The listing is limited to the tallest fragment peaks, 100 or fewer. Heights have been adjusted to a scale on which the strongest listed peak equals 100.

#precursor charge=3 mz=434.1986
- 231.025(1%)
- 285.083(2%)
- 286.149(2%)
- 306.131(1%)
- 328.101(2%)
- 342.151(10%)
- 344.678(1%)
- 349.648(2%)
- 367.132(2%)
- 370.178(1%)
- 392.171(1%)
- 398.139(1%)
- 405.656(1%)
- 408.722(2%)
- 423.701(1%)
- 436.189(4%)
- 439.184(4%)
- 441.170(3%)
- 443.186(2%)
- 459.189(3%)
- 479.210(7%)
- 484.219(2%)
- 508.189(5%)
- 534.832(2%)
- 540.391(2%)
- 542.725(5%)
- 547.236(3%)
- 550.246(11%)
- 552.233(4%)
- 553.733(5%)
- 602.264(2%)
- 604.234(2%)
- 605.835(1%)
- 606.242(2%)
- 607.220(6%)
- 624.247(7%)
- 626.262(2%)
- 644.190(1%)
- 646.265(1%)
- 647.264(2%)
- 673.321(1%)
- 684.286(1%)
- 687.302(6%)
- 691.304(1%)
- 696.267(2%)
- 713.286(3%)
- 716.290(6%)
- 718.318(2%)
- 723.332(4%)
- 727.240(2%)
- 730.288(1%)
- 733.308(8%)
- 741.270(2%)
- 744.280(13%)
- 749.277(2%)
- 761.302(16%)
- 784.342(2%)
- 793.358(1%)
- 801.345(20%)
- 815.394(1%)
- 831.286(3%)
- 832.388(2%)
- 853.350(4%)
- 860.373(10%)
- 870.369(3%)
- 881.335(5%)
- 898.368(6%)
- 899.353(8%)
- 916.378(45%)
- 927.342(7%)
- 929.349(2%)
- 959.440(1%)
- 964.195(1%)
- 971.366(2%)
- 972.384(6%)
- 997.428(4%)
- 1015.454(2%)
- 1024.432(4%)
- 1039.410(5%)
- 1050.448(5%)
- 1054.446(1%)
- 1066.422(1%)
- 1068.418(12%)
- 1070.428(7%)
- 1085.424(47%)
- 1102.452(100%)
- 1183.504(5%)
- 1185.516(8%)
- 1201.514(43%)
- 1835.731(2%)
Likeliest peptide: VVWDNHAHHW
Assignment confidence: 0.99
Modifications: none | Molecular formula: C61H77N19O14 | Theoretical neutral mass: 1299.5897 Da | Error: -12.1 ppm | Explained intensity: 57% | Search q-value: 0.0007 | From protein: Complement C1r subcomponent-like protein (C1RL, Q9NZP8) | Location: 441-450 | Protein's organism: Homo sapiens | Order taken from the database: H9-W10
Assignments: 342.151 (y2) | 479.210 (y3) | 550.246 (y4) | 687.302 (y5) | 801.345 (y6) | 916.378 (y7) | 306.131 (y7³⁺) | 1102.452 (y8) | 1201.514 (y9) | 959.440 (b8) | 898.368 (y7-H2O) | 899.353 (y7-NH3) | 1085.424 (y8-NH3) | 542.725 (y8-H2O²⁺) | 1183.504 (y9-H2O) | 286.149 (internal VW) | 367.132 (internal DNH)

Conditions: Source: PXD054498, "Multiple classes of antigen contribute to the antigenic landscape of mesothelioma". The biological source of the sample is Homo sapiens. Conditions of this sample: material: pleural effusion cells; clinical group: epithelioid malignant pleural mesothelioma; extract: HLA class I peptides (W6/32 immunoprecipitation). No protease was added before measurement. The mass spectrometer used for acquisition was Bruker Daltonics timsTOF series.